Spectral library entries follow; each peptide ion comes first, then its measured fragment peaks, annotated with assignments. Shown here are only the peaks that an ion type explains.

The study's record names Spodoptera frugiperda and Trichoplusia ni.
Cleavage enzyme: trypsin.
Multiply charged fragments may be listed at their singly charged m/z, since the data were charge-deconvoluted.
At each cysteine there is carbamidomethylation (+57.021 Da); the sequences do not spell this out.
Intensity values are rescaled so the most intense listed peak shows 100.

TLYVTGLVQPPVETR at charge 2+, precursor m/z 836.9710
136.076	20	imm(Y)
187.144	21	a2
197.129	4	b2-H2O
215.140	37	b2
228.136	3	int VQ
276.166	15	y2
378.203	23	b3
477.270	6	b4
601.337	6	y5
617.336	5	b6-H2O
681.360	5	y6-NH3
698.384	100	y6
808.423	9	y7-H2O
826.438	46	y7
925.514	61	y8
1038.593	12	y9
1095.616	71	y10
1196.664	95	y11
1295.731	30	y12
Est. probability: 0.99

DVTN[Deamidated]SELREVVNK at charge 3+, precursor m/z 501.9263
129.103	14	y1-H2O
130.086	4	y1-NH3
147.113	8	y1
187.108	92	a2
201.124	2	int VT
215.103	13	b2
217.082	3	int TN[Deamidated]
243.145	2	y2-H2O
244.129	6	y2-NH3
261.156	17	y2
360.225	5	y3
744.431	2	y6
857.518	3	y7
986.553	2	y8
1073.597	37	y9
1126.537	3	b10-H2O
1170.599	3	y10-H2O
1188.623	40	y10
1271.651	12	y11-H2O
1289.671	100	y11
Est. probability: 0.99